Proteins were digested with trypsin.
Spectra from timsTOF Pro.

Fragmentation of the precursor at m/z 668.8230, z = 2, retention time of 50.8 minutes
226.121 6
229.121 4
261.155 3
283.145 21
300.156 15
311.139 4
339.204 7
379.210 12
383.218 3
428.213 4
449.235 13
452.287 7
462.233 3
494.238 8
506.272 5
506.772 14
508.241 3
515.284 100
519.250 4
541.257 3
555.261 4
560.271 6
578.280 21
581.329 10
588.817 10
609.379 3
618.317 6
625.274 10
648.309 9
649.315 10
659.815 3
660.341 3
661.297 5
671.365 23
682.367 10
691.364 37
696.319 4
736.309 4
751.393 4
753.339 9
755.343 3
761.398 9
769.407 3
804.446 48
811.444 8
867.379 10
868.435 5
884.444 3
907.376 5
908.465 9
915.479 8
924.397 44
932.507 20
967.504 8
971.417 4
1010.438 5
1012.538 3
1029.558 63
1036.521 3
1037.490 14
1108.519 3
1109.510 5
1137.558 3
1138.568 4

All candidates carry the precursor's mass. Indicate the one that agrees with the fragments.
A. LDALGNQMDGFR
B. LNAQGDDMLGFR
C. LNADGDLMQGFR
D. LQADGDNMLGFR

A, LDALGNQMDGFR. b and y ions matched to peaks: 11 for A, 3 for B, 4 for C and 2 for D.

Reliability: 0.99
Fragment assignments:
mz,ion
229.121,b2
300.156,b3
379.210,y3
494.238,y4
519.250,y9^2
625.274,y5
659.815,precursor-H2O^2
736.309,y6-NH3
753.339,y6
867.379,y7
907.376,y8-NH3
924.397,y8
1037.490,y9
1108.519,y10